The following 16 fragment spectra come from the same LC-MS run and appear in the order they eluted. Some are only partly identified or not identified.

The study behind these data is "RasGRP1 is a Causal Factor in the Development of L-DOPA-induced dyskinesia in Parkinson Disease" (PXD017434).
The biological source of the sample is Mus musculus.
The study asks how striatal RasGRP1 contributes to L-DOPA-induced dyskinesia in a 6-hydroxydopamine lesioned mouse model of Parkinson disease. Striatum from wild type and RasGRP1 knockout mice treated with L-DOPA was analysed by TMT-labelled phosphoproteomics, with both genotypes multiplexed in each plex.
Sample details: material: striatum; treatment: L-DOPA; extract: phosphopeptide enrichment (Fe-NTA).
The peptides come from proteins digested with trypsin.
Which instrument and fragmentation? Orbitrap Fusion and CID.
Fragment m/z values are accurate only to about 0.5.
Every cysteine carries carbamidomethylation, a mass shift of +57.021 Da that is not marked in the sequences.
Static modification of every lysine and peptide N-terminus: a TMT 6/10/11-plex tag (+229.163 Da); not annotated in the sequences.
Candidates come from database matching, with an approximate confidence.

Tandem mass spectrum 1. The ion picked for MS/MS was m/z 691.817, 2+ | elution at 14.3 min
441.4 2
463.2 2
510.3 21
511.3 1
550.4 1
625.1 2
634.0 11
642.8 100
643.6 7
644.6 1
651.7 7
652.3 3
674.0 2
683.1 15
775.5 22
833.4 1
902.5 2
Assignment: PNS(ph)PQSSGSGR (50%)
Peak assignments: 642.8 (parent-H3PO4 2+), 775.5 (y8), 510.3 (b3-H3PO4), 683.1 (parent-H2O 2+), 902.5 (b6-H2O), 511.3 (b3-H3PO4 isotope)

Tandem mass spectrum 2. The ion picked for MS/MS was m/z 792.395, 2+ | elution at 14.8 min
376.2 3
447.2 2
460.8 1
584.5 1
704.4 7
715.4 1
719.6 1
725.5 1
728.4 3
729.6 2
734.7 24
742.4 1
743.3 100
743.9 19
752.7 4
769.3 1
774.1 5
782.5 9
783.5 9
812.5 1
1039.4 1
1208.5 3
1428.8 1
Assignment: SSGS(ph)SSPTHAK (25%); or SSGSS(ph)SPTHAK (25%); or SSGSSS(ph)PTHAK (20%); or SS(ph)GSSSPTHAK (15%)
Peak assignments for the leading candidate: 743.3 (parent-H3PO4 2+), 783.5 (parent-H2O 2+), 782.5 (y5), 704.4 (b6-H3PO4), 774.1 (a6), 1208.5 (b10), 447.2 (y2), 1039.4 (b9-H3PO4), 715.4 (b5)

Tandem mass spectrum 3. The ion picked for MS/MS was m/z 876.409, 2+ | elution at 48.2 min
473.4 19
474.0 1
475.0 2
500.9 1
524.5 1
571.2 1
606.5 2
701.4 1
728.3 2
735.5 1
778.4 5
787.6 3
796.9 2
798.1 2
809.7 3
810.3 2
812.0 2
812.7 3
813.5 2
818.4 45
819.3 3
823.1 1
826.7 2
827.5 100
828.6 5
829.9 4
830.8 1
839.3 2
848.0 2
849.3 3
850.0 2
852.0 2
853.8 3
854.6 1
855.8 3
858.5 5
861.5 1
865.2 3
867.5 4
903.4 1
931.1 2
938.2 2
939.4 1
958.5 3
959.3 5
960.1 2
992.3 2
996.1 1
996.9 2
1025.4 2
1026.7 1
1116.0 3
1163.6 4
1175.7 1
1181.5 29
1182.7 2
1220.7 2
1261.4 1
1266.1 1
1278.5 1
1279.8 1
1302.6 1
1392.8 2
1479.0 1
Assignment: TTSCCVSSS(ph)PK (70%); or TTSCCVSS(ph)SPK (20%)
Peak assignments for the leading candidate: 827.5 (parent-H3PO4 2+), 1181.5 (b9-H3PO4), 473.4 (y2), 867.5 (parent-H2O 2+), 839.3 (b5), 1182.7 (b9-H3PO4 isotope), 1278.5 (b10-H3PO4)

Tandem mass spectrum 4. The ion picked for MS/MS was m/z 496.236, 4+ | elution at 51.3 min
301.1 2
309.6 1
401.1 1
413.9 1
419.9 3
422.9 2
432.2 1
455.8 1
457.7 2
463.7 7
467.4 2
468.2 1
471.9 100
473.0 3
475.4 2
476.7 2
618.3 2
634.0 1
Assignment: TNS(ph)IGHNPPHWGAER (45%); or T(ph)NSIGHNPPHWGAER (15%)
Peak assignments for the leading candidate: 471.9 (parent-H3PO4 4+), 419.9 (y11 3+), 422.9 (b10-H3PO4 3+)

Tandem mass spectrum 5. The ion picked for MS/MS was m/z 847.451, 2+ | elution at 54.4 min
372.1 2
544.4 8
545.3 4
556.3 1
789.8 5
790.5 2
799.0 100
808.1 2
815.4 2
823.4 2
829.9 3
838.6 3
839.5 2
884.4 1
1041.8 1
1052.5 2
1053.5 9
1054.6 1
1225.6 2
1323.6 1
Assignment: AAPSPASTAS(ph)PAK (55%); or AAPSPAS(ph)TASPAK (15%); or AAPSPAST(ph)ASPAK (10%)
Peak assignments for the leading candidate: 544.4 (y3), 838.6 (parent-H2O 2+), 372.1 (b2), 1052.5 (b10-H3PO4), 1225.6 (y10), 556.3 (b4)

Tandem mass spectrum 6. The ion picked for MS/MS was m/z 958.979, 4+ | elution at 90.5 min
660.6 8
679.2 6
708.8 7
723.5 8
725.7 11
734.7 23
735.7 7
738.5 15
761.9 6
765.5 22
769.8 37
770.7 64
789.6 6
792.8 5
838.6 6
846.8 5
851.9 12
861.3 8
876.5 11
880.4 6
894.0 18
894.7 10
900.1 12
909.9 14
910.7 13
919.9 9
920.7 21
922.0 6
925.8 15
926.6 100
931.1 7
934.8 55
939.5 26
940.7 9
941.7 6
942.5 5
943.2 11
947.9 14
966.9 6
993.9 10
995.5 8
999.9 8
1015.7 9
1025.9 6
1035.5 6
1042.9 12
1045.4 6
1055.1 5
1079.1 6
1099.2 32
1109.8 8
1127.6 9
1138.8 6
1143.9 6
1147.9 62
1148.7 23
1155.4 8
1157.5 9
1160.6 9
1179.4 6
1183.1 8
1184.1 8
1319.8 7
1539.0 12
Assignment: EHANIDAQSGSQAPNPSTTIS(ph)PGKS(ph)PPPAK picked at isotope +1 (35%); or EHANIDAQSGSQAPNPS(ph)TTISPGKS(ph)PPPAK picked at isotope +1 (10%)
Peak assignments for the leading candidate: 1147.9 (y17 2+), 769.8 (b13 2+), 1099.2 (y16 2+), 734.7 (b12 2+), 738.5 (y5), 1539.0 (b13), 1138.8 (y17-H2O 2+)

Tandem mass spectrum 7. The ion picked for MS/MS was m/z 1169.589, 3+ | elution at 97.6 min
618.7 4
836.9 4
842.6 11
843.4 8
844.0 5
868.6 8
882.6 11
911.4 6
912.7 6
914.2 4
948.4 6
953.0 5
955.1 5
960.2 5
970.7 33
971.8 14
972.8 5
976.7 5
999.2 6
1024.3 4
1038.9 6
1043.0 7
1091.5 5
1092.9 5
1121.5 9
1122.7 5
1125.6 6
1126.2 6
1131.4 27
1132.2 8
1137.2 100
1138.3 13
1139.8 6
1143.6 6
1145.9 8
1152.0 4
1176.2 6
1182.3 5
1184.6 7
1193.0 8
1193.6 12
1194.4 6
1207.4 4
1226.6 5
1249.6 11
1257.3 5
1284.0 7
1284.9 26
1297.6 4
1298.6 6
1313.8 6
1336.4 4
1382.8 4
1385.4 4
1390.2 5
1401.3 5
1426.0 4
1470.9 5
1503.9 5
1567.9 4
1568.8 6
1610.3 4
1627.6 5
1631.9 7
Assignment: ARPSQLPEQSSSAQQN(deam)GSVSDIS(ph)PVQAAK (85%)
Elemental formula: C138[13C]8H243N40[15N]2O55P
Share of listed intensity explained: 37%
Peak assignments: 1137.2 (parent-H3PO4 3+), 970.7 (b16 2+), 842.6 (y6), 1249.6 (b22 2+), 882.6 (b6), 1193.0 (b21 2+), 911.4 (y7-H3PO4), 1568.8 (b13), 999.2 (b17 2+), 1139.8 (y9-H3PO4), 1226.6 (y10-H3PO4), 1567.9 (y13)

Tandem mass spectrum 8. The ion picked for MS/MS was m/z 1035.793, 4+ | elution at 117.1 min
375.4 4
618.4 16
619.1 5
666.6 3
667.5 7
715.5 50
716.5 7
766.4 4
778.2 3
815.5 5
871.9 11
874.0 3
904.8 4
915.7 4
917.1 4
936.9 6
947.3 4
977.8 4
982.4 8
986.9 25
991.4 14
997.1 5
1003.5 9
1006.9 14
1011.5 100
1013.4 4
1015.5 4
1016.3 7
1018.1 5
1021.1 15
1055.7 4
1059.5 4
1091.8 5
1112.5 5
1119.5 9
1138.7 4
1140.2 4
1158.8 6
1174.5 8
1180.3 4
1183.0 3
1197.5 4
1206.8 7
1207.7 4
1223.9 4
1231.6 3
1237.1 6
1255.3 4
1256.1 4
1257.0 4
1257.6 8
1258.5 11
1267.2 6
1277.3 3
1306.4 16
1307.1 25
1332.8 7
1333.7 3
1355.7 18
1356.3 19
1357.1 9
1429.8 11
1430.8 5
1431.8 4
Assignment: TKS(ph)KGS(ph)LEITESQSADAEPPPPPKPDLSR picked at isotope +1 (25%); or T(ph)KSKGS(ph)LEITESQSADAEPPPPPKPDLSR picked at isotope +1 (10%); or TKSKGS(ph)LEIT(ph)ESQSADAEPPPPPKPDLSR picked at isotope +1 (10%); or T(ph)KS(ph)KGSLEITESQSADAEPPPPPKPDLSR picked at isotope +1 (5%)
Peak assignments for the leading candidate: 1011.5 (parent-H3PO4 4+), 715.5 (y11 2+), 1307.1 (b18-H3PO4 2+), 1355.7 (b18 2+ or b19-H3PO4 2+), 618.4 (y9 2+), 1006.9 (y17-H2O 2+), 1429.8 (y11), 1119.5 (b13 2+), 1016.3 (y17 2+), 1332.8 (y10), 1206.8 (b16-H3PO4 2+), 1430.8 (y11 isotope), 1059.5 (y18 2+), 375.4 (y3), 1138.7 (y8), 1333.7 (y10 isotope)

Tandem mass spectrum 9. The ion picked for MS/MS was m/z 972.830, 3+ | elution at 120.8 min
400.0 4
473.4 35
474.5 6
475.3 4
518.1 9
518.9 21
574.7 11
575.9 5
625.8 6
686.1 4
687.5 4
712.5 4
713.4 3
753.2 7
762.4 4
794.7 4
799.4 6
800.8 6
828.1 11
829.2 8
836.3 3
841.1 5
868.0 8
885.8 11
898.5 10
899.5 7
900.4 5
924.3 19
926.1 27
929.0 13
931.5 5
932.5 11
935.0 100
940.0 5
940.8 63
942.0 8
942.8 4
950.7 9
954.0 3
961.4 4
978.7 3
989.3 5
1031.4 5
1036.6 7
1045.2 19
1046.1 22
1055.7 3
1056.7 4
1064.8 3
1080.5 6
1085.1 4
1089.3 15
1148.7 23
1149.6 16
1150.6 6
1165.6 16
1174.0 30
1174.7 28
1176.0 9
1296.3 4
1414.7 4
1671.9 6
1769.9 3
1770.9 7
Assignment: PGSSQLVHIPEETQENISTS(ph)PK (80%); or PGSSQLVHIPEETQENIS(ph)TSPK (10%); or PGSSQLVHIPEETQENIST(ph)SPK (5%)
Peak assignments for the leading candidate: 473.4 (y2), 1174.0 (b20-H3PO4 2+), 1174.7 (y19-H3PO4 2+), 1148.7 (b9), 1045.2 (b17 2+), 924.3 (y6-NH3), 1149.6 (b9 isotope), 574.7 (b9 2+), 932.5 (y14-H2O 2+), 898.5 (b7), 899.5 (b7 isotope), 474.5 (y2 isotope), 1671.9 (y12), 799.4 (b6), 931.5 (b15 2+), 1055.7 (y7)

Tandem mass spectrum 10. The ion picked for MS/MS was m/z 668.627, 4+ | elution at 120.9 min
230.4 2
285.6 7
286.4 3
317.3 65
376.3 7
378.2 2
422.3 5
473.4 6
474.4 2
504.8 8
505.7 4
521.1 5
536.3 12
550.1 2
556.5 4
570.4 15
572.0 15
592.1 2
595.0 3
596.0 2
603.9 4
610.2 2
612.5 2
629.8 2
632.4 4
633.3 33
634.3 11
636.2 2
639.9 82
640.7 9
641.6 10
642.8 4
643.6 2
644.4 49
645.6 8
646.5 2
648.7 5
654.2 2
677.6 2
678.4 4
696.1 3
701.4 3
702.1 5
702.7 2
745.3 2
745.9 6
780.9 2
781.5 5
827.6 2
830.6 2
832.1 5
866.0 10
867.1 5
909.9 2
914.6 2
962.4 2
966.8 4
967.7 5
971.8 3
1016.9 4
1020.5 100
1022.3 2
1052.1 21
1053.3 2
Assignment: PGPGIKPGEVVATS(ph)PLPCK (95%)
Elemental formula: C109[13C]12H203N25[15N]3O34PS
Share of listed intensity explained: 49%
Peak assignments: 1020.5 (b16 2+), 317.3 (y3 2+), 644.4 (parent-H3PO4 4+), 633.3 (y3), 536.3 (y2), 634.3 (y3 isotope), 641.6 (y9 2+), 866.0 (b14-H3PO4 2+), 376.3 (y1), 696.1 (b10 2+)

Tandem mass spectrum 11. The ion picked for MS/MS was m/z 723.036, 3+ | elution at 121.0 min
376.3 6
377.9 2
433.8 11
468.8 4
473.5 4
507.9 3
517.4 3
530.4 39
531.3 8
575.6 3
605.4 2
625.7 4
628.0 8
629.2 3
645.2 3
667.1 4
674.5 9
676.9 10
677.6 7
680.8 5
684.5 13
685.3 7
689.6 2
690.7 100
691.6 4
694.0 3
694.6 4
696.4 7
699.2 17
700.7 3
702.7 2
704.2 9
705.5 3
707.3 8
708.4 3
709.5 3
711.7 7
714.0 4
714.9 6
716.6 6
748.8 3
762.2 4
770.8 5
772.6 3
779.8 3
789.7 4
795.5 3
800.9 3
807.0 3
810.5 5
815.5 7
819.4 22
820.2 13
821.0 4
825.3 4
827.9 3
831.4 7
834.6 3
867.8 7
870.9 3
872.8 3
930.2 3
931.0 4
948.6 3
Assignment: NRPSSIS(ph)WDGLDPGK (65%); or NRPSS(ph)ISWDGLDPGK (25%); or NRPS(ph)SISWDGLDPGK (5%)
Peak assignments for the leading candidate: 690.7 (parent-H3PO4 3+), 530.4 (y3), 819.4 (b12 2+ or b13-H3PO4 2+), 699.2 (y10 2+), 684.5 (b4), 433.8 (b6-H2O 2+), 676.9 (b9 2+), 628.0 (b9-H3PO4 2+), 531.3 (y3 isotope), 685.3 (b4 isotope), 815.5 (y6), 376.3 (y1)

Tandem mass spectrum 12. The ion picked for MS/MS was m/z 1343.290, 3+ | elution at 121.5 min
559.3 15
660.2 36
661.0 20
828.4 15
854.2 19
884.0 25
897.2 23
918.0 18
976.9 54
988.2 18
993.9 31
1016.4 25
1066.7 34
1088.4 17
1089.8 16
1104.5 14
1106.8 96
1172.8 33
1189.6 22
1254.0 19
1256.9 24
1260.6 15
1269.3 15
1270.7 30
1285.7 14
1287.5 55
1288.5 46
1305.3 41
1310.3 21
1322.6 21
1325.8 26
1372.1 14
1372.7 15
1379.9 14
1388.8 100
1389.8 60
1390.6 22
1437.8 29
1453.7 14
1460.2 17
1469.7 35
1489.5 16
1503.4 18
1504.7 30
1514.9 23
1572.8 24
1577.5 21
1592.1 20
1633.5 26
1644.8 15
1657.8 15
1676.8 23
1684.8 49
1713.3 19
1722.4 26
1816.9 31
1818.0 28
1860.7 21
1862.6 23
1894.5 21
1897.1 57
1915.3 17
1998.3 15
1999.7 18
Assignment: SATPATDGSATPATDGSVT(ph)PATDGSITPATDGSVTPATDR picked at isotope +1 (50%); or SATPATDGSATPATDGS(ph)VTPATDGSITPATDGSVTPATDR picked at isotope +1 (5%); or SATPATDGSATPATDGSVTPAT(ph)DGSITPATDGSVTPATDR picked at isotope +1 (5%); or SATPATDGSATPATDGSVTPATDGS(ph)ITPATDGSVTPATDR picked at isotope +1 (5%)
Peak assignments for the leading candidate: 1388.8 (y14), 1389.8 (y14 isotope), 1287.5 (y13), 1288.5 (y13 isotope), 660.2 (y6), 1816.9 (b18), 1818.0 (b18 isotope), 1676.8 (y35-H2O 2+), 1189.6 (b11), 1310.3 (parent-H3PO4 3+), 661.0 (y6 isotope), 1088.4 (b10), 828.4 (y8-H2O), 559.3 (y5)

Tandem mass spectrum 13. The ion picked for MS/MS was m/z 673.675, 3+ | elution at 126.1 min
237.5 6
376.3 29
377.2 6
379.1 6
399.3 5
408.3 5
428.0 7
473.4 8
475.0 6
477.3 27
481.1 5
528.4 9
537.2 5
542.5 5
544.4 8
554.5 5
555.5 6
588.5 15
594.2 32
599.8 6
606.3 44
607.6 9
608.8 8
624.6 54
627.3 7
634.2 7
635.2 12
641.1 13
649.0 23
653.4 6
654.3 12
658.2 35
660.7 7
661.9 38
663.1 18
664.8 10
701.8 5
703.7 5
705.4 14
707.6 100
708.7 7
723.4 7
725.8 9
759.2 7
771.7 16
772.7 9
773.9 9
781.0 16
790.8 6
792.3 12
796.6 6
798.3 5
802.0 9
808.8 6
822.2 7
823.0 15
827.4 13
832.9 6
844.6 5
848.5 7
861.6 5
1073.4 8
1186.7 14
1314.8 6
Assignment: MET(ph)SVSEIQVETK (90%)
Elemental formula: C77[13C]8H146N17[15N]2O32PS
Share of listed intensity explained: 47%
Peak assignments: 707.6 (b10 2+), 606.3 (y3), 658.2 (b9 2+ or b10-H3PO4 2+), 594.2 (b8 2+), 376.3 (y1), 477.3 (y2), 649.0 (b9-H2O 2+), 771.7 (b11 2+), 781.0 (y12-H3PO4 2+), 1186.7 (b8), 705.4 (y4), 641.1 (parent-H3PO4 3+), 528.4 (b7-H2O 2+), 1073.4 (b7), 377.2 (y1 isotope), 537.2 (b7 2+)

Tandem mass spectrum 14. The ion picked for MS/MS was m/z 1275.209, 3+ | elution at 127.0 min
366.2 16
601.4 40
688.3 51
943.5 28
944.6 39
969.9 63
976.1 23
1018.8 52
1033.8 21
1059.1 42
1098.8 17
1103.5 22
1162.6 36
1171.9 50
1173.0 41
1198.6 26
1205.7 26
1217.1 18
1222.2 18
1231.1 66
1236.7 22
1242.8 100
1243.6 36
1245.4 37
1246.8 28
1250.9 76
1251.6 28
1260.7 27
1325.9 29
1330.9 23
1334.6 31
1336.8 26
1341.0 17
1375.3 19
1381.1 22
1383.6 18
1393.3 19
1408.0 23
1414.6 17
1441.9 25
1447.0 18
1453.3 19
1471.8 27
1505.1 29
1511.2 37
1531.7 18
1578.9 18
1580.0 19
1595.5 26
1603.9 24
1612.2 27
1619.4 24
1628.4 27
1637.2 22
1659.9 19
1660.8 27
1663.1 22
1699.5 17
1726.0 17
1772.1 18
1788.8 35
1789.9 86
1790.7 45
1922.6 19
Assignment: ELVGDTGSQEGDNEQPSGSETEEDPS(ph)AS(ph)PQK picked at isotope +1 (15%); or ELVGDTGSQEGDNEQPSGSET(ph)EEDPS(ph)ASPQK picked at isotope +1 (10%); or ELVGDTGSQEGDNEQPS(ph)GS(ph)ETEEDPSASPQK picked at isotope +1 (5%); or ELVGDTGSQEGDNEQPS(ph)GSET(ph)EEDPSASPQK picked at isotope +1 (5%)
Peak assignments for the leading candidate: 1059.1 (b19 2+), 601.4 (y3), 1245.4 (b10), 1788.8 (b15), 943.5 (b16 2+), 1660.8 (b14), 1103.5 (y7), 1531.7 (b13)

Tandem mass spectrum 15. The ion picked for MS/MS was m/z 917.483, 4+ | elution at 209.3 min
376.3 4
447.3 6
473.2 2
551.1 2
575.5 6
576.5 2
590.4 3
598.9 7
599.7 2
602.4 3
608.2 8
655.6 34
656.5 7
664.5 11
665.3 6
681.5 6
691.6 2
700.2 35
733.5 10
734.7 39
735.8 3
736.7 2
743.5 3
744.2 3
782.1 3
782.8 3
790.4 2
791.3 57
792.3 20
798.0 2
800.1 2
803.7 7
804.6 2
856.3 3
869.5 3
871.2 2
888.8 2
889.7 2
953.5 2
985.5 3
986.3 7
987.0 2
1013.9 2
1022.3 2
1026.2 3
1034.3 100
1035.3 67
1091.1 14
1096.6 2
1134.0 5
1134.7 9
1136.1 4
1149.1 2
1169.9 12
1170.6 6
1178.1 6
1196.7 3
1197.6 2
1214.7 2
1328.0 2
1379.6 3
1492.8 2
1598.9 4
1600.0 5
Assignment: VAPLATTEDSLASIPFIDEPTS(ph)PSIDLQAK picked at isotope +2 (70%); or VAPLATTEDSLASIPFIDEPT(ph)SPSIDLQAK picked at isotope +2 (10%); or VAPLATTEDSLASIPFIDEPTSPS(ph)IDLQAK picked at isotope +2 (10%)
Peak assignments for the leading candidate: 1034.3 (y16 2+), 700.2 (b12 2+), 1169.9 (y19 2+), 664.5 (b11 2+ or b5-NH3), 733.5 (y11 2+), 803.7 (y5), 681.5 (b5), 575.5 (y3), 447.3 (y2), 1600.0 (b14 isotope), 1598.9 (b14), 376.3 (y1), 1196.7 (b10-H2O), 1214.7 (b10), 804.6 (y5 isotope), 1492.8 (y25 2+), 798.0 (y12 2+), 1197.6 (b10-H2O isotope), 576.5 (y3 isotope)

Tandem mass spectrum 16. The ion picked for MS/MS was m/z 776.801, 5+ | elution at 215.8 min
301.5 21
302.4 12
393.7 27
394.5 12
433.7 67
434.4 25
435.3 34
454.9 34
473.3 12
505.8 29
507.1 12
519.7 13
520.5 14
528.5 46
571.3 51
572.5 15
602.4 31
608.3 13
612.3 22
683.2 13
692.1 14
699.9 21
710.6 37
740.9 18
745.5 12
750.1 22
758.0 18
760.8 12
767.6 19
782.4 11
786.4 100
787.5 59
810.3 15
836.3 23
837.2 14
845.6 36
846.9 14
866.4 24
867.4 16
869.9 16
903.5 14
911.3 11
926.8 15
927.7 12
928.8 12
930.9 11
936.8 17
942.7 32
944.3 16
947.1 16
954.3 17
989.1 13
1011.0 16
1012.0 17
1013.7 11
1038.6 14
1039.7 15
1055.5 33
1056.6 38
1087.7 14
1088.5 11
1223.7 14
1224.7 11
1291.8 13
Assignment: ILDPNSGEPAPVLSSPTPTDLSTFLSFPS(ph)PEK picked at isotope +1 (50%); or ILDPNSGEPAPVLSS(ph)PTPTDLSTFLSFPSPEK picked at isotope +1 (15%); or ILDPNSGEPAPVLSSPT(ph)PTDLSTFLSFPSPEK picked at isotope +1 (10%)
Peak assignments for the leading candidate: 433.7 (y5 2+), 571.3 (b3), 528.5 (b8 2+), 710.6 (b12 2+), 435.3 (b6 2+), 1055.5 (b8), 602.4 (y3), 866.4 (y5), 867.4 (y5 isotope), 572.5 (b3 isotope), 1038.6 (y16 2+ or b8-NH3), 1223.7 (b10), 1224.7 (b10 isotope), 782.4 (b5 or y12-H3PO4 2+)